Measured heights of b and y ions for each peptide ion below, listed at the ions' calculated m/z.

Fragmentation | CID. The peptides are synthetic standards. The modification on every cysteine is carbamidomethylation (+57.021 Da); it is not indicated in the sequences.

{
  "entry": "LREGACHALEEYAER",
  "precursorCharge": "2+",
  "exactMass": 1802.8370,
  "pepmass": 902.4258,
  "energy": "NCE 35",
  "peaks": [[270.192, 7.0, "b2"], [304.162, 5.0, "y2"], [375.199, 8.0, "y3"], [399.235, 10.0, "b3"], [412.695, 7.0, "b7^2"], [448.214, 17.0, "b8^2"], [456.257, 4.0, "b4"], [490.738, 4.0, "y8^2"], [504.756, 12.0, "b9^2"], [527.294, 12.0, "b5"], [538.262, 93.0, "y4"], [559.267, 5.0, "y9^2"], [569.277, 22.0, "b10^2"], [633.798, 42.0, "b11^2"], [667.305, 87.0, "y5"], [674.801, 3.0, "y11^2"], [687.324, 18.0, "b6"], [703.312, 14.0, "y12^2"], [715.330, 38.0, "b12^2"], [750.849, 43.0, "b13^2"], [767.833, 22.0, "y13^2"], [796.347, 38.0, "y6"], [815.370, 47.0, "b14^2"], [824.383, 29.0, "b7"], [845.884, 13.0, "y14^2"], [895.420, 20.0, "b8"], [909.431, 28.0, "y7"], [980.468, 66.0, "y8"], [1008.504, 34.0, "b9"], [1117.527, 47.0, "y9"], [1137.547, 100.0, "b10"], [1266.590, 95.0, "b11"], [1277.558, 19.0, "y10"], [1348.595, 6.0, "y11"], [1405.616, 41.0, "y12"], [1429.653, 12.0, "b12"], [1500.690, 13.0, "b13"], [1534.659, 38.0, "y13"], [1629.733, 78.0, "b14"]]
}

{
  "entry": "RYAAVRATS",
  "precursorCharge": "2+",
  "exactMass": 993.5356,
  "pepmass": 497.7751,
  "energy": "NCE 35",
  "peaks": [[207.098, 6.0, "y2"], [278.135, 5.0, "y3"], [281.161, 1.0, "b5^2"], [302.674, 4.0, "y6^2"], [320.172, 5.0, "b2"], [338.193, 3.0, "y7^2"], [359.211, 44.0, "b6^2"], [391.209, 4.0, "b3"], [394.730, 15.0, "b7^2"], [419.725, 7.0, "y8^2"], [434.236, 5.0, "y4"], [445.254, 100.0, "b8^2"], [462.246, 30.0, "b4"], [533.304, 9.0, "y5"], [561.314, 20.0, "b5"], [604.341, 6.0, "y6"], [675.378, 24.0, "y7"], [717.415, 2.0, "b6"], [788.453, 10.0, "b7"], [838.442, 40.0, "y8"], [889.500, 2.0, "b8"]]
}

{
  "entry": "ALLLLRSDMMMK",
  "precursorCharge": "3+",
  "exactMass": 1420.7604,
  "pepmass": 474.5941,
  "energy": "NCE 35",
  "peaks": [[185.128, 7.0, "b2"], [298.213, 3.0, "b3"], [340.745, 2.0, "b6^2"], [411.297, 2.0, "b4"], [449.701, 2.0, "y7^2"], [506.243, 10.0, "y8^2"], [562.785, 10.0, "y9^2"], [619.327, 100.0, "y10^2"], [675.869, 2.0, "y11^2"], [742.293, 1.0, "y6"]]
}

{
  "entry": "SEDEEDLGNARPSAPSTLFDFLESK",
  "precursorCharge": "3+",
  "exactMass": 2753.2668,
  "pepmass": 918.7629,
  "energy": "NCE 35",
  "peaks": [[332.109, 2.0, "b3"], [363.187, 2.0, "y3"], [443.221, 2.0, "y7^2"], [461.151, 3.0, "b4"], [476.271, 2.0, "y4"], [590.194, 4.0, "b5"], [593.803, 2.0, "y10^2"], [608.757, 10.0, "b11^2"], [623.340, 7.0, "y5"], [642.330, 10.0, "y11^2"], [657.284, 2.0, "b12^2"], [677.848, 3.0, "y12^2"], [700.800, 2.0, "b13^2"], [705.221, 7.0, "b6"], [721.364, 2.0, "y13^2"], [736.318, 15.0, "b14^2"], [738.367, 9.0, "y6"], [769.891, 29.0, "y14^2"], [784.845, 5.0, "b15^2"], [818.305, 13.0, "b7"], [828.361, 7.0, "b16^2"], [847.941, 25.0, "y15^2"], [875.326, 12.0, "b8"], [878.885, 6.0, "b17^2"], [883.460, 30.0, "y16^2"], [885.435, 25.0, "y7"], [935.427, 7.0, "b18^2"], [940.481, 21.0, "y17^2"], [968.992, 100.0, "y18^2"], [989.369, 5.0, "b9"], [998.519, 11.0, "y8"], [1008.961, 5.0, "b19^2"], [1025.534, 34.0, "y19^2"], [1060.406, 9.0, "b10"], [1066.474, 4.0, "b20^2"], [1083.047, 41.0, "y20^2"], [1099.567, 8.0, "y9"], [1140.009, 8.0, "b21^2"], [1147.569, 28.0, "y21^2"], [1186.599, 7.0, "y10"], [1196.551, 4.0, "b22^2"], [1212.090, 11.0, "y22^2"], [1216.508, 23.0, "b11"], [1261.072, 5.0, "b23^2"], [1269.603, 42.0, "y23^2"], [1283.652, 26.0, "y11"], [1304.588, 4.0, "b24^2"], [1354.689, 3.0, "y12"], [1400.592, 2.0, "b13"], [1441.721, 2.0, "y13"], [1471.630, 10.0, "b14"], [1538.774, 10.0, "y14"]]
}

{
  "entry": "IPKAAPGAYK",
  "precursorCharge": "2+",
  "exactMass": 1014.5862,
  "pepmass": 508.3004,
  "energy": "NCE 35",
  "peaks": [[211.144, 3.0, "b2"], [310.176, 1.0, "y2"], [339.239, 4.0, "b3"], [403.232, 56.0, "y8^2"], [410.276, 4.0, "b4"], [451.758, 100.0, "y9^2"], [481.313, 4.0, "b5"], [535.287, 7.0, "y5"], [606.325, 9.0, "y6"], [677.362, 24.0, "y7"], [706.425, 2.0, "b8"], [805.457, 13.0, "y8"], [869.488, 4.0, "b9"], [902.509, 3.0, "y9"]]
}

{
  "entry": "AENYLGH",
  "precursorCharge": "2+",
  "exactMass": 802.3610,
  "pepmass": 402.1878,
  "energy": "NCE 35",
  "peaks": [[156.077, 3.0, "y1"], [201.087, 45.0, "b2"], [213.098, 8.0, "y2"], [302.148, 6.0, "y5^2"], [315.130, 7.0, "b3"], [326.182, 17.0, "y3"], [366.669, 10.0, "y6^2"], [478.193, 7.0, "b4"], [489.246, 17.0, "y4"], [591.277, 5.0, "b5"], [603.289, 100.0, "y5"], [732.331, 2.0, "y6"]]
}

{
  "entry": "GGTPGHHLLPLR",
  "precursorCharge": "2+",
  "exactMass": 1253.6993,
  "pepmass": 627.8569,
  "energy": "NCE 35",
  "peaks": [[385.256, 37.1, "y3"], [443.275, 11.4, "y7^2"], [471.785, 2.9, "y8^2"], [498.340, 25.7, "y4"], [507.231, 8.6, "b6"], [520.312, 100.0, "y9^2"], [570.835, 14.3, "y10^2"], [611.424, 31.4, "y5"], [644.290, 2.9, "b7"], [748.483, 34.3, "y6"], [757.374, 11.4, "b8"], [870.458, 34.3, "b9"], [885.542, 5.7, "y7"], [942.563, 5.7, "y8"], [1039.616, 8.6, "y9"], [1080.595, 5.7, "b11"]]
}

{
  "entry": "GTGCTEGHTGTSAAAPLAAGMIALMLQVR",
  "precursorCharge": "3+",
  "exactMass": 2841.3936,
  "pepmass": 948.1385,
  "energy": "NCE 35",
  "peaks": [[274.187, 3.0, "y2"], [402.246, 31.0, "y3"], [415.749, 2.0, "y7^2"], [472.292, 2.0, "y8^2"], [515.330, 48.0, "y4"], [566.323, 1.0, "y10^2"], [573.728, 2.0, "b12^2"], [601.841, 2.0, "y11^2"], [606.219, 2.0, "b6"], [609.246, 2.0, "b13^2"], [637.360, 1.0, "y12^2"], [644.765, 2.0, "b14^2"], [646.370, 50.0, "y5"], [663.240, 3.0, "b7"], [680.283, 6.0, "b15^2"], [742.428, 12.0, "y14^2"], [759.455, 51.0, "y6"], [777.947, 4.0, "y15^2"], [785.352, 9.0, "b17^2"], [800.299, 6.0, "b8"], [813.465, 8.0, "y16^2"], [820.870, 19.0, "b18^2"], [830.492, 41.0, "y7"], [848.984, 5.0, "y17^2"], [856.389, 34.0, "b19^2"], [884.900, 16.0, "b20^2"], [892.500, 7.0, "y18^2"], [901.347, 5.0, "b9"], [943.576, 4.0, "y8"], [958.368, 2.0, "b10"], [971.534, 5.0, "y20^2"], [1006.962, 26.0, "b22^2"], [1022.058, 2.0, "y21^2"], [1042.480, 69.0, "b23^2"], [1059.416, 5.0, "b11"], [1074.616, 15.0, "y9"], [1090.588, 27.0, "y22^2"], [1099.022, 82.0, "b24^2"], [1119.098, 4.0, "y23^2"], [1131.638, 30.0, "y10"], [1146.448, 8.0, "b12"], [1164.543, 100.0, "b25^2"], [1183.620, 4.0, "y24^2"], [1202.675, 18.0, "y11"], [1217.485, 5.0, "b13"], [1221.085, 96.0, "b26^2"], [1234.143, 3.0, "y25^2"], [1273.712, 6.0, "y12"], [1285.114, 75.0, "b27^2"], [1288.522, 4.0, "b14"], [1314.159, 2.0, "y26^2"], [1334.648, 55.0, "b28^2"], [1342.669, 1.0, "y27^2"], [1359.559, 17.0, "b15"], [1386.796, 3.0, "y13"], [1483.849, 10.0, "y14"]]
}

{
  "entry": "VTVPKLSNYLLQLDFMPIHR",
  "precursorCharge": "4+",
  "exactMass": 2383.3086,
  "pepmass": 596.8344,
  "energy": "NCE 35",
  "peaks": [[201.123, 4.0, "b2"], [261.661, 2.0, "y4^2"], [400.715, 4.0, "y6^2"], [423.897, 2.0, "y10^3"], [458.229, 2.0, "y7^2"], [461.592, 1.0, "y11^3"], [501.785, 3.0, "b9^2"], [514.771, 3.0, "y8^2"], [515.946, 1.0, "y12^3"], [522.315, 10.0, "y4"], [558.327, 4.0, "b10^2"], [578.800, 11.0, "y9^2"], [582.971, 2.0, "y14^3"], [635.342, 25.0, "y10^2"], [653.355, 2.0, "y5"], [663.364, 2.0, "y16^3"], [678.898, 2.0, "b12^2"], [691.884, 12.0, "y11^2"], [695.715, 100.0, "y17^3"], [728.738, 72.0, "y18^3"], [773.416, 4.0, "y12^2"], [792.953, 2.0, "b14^2"], [800.424, 2.0, "y6"], [839.499, 2.0, "b8"], [866.488, 2.0, "b15^2"], [915.451, 2.0, "y7"], [930.495, 2.0, "y15^2"], [1002.562, 3.0, "b9"], [1028.535, 1.0, "y8"]]
}

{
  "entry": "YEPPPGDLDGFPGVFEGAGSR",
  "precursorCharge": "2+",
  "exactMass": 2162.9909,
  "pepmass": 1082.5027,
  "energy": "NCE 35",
  "peaks": [[723.342, 4.0, "y7"], [822.410, 2.0, "y8"], [839.397, 4.0, "y17^2"], [887.923, 2.0, "y18^2"], [936.450, 100.0, "y19^2"], [976.485, 12.0, "y10"], [1041.452, 2.0, "b10"], [1180.575, 8.0, "y12"], [1188.521, 8.0, "b11"], [1408.686, 2.0, "y14"]]
}

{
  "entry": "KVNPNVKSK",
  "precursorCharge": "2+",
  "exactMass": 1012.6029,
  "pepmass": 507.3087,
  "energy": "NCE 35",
  "peaks": [[147.113, 6.1, "y1"], [228.171, 12.1, "b2"], [234.145, 27.3, "y2"], [342.214, 15.1, "b3"], [362.240, 9.1, "y3"], [393.727, 21.2, "y7^2"], [434.256, 18.2, "b8^2"], [439.266, 9.1, "b4"], [443.261, 36.4, "y8^2"], [461.308, 9.1, "y4"], [553.309, 6.1, "b5"], [575.351, 6.1, "y5"], [652.378, 24.2, "b6"], [672.404, 72.7, "y6"], [780.473, 63.6, "b7"], [786.447, 100.0, "y7"], [867.505, 30.3, "b8"], [885.515, 87.9, "y8"]]
}

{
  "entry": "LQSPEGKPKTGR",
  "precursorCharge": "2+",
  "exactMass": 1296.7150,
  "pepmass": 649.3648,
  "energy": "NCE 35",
  "peaks": [[232.140, 3.0, "y2"], [242.150, 11.0, "b2"], [329.182, 10.0, "b3"], [333.188, 3.0, "y3"], [372.230, 5.0, "y7^2"], [461.283, 2.0, "y4"], [485.277, 56.0, "y9^2"], [528.793, 100.0, "y10^2"], [555.277, 8.0, "b5"], [558.336, 85.0, "y5"], [562.309, 2.0, "b11^2"], [592.823, 11.0, "y11^2"], [612.299, 4.0, "b6"], [686.431, 4.0, "y6"], [740.394, 10.0, "b7"], [743.452, 28.0, "y7"], [837.446, 2.0, "b8"], [872.495, 3.0, "y8"], [965.541, 6.0, "b9"], [969.548, 55.0, "y9"], [1056.580, 49.0, "y10"], [1066.589, 3.0, "b10"]]
}

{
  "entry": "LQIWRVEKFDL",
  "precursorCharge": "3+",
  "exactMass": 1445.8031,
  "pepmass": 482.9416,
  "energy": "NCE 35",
  "peaks": [[242.150, 19.8, "b2"], [355.234, 3.5, "b3"], [453.756, 3.5, "y7^2"], [546.795, 20.9, "y8^2"], [603.338, 100.0, "y9^2"], [651.335, 1.2, "y5"], [658.362, 23.3, "b10^2"], [667.367, 31.4, "y10^2"]]
}

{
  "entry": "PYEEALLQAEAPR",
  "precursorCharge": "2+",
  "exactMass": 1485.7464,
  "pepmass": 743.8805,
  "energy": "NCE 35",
  "peaks": [[261.123, 10.0, "b2"], [272.172, 33.0, "y2"], [343.209, 66.0, "y3"], [390.166, 23.0, "b3"], [472.251, 35.0, "y4"], [519.209, 23.0, "b4"], [543.289, 73.0, "y5"], [590.246, 30.0, "b5"], [613.822, 4.0, "y11^2"], [671.347, 97.0, "y6"], [695.354, 4.0, "y12^2"], [703.330, 62.0, "b6"], [784.431, 100.0, "y7"], [816.414, 52.0, "b7"], [897.515, 59.0, "y8"], [944.472, 40.0, "b8"], [968.552, 37.0, "y9"], [1015.509, 28.0, "b9"], [1097.595, 27.0, "y10"], [1144.552, 70.0, "b10"], [1215.589, 51.0, "b11"], [1226.638, 34.0, "y11"], [1312.642, 4.0, "b12"], [1389.701, 3.0, "y12"]]
}